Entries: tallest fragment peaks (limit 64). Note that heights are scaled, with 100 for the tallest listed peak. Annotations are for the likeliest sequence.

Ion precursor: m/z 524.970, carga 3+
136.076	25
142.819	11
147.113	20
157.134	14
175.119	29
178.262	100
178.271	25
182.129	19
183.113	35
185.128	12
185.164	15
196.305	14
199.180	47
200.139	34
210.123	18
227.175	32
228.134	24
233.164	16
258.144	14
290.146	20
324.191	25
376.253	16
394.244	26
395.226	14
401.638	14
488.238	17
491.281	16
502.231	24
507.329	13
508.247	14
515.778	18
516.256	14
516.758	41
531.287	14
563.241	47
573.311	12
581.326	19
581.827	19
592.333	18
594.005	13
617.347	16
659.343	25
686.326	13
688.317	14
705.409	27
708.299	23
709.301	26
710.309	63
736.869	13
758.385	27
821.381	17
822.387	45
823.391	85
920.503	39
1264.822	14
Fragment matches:
| m/z | ion |
|---|---|
| 147.113 | y1+ +K |
| 376.253 | y3+ +TK |
| 491.281 | y4+ +D |
| 592.333 | y5+ +T |
| 705.409 | y6+ +L |
| 920.503 | y8+ +SQ |
| 581.326 | y10++ +LQ |
| 228.134 | b2+ +QV |
| 515.778 | y9-H2O++ |
| 210.123 | b2-H2O+ |
| 324.191 | b3-NH3+ |
| 394.244 | b4-H2O+ |
| 395.226 | b4-NH3+ |
| 507.329 | b5-H2O+ |
| 200.139 | a2+ |
| 581.827 | y10++ isotope |
Leading candidate: QVLALQSQLTDTKK
Confidence in the match: high
Modifications: none
Chemical formula: C68H121N19O23
Calculated monoisotopic mass: 1571.8883 Da
Bonds covered: 8 of 13
From protein: Myosin-10 (MYH10, A0A096P2V3)

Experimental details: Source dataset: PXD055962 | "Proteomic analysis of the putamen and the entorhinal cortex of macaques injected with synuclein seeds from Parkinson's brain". Sample details: organism: Papio (baboon). For digestion, trypsin was used. Fragmentation was carried out by HCD, with Orbitrap Fusion Lumos as the instrument.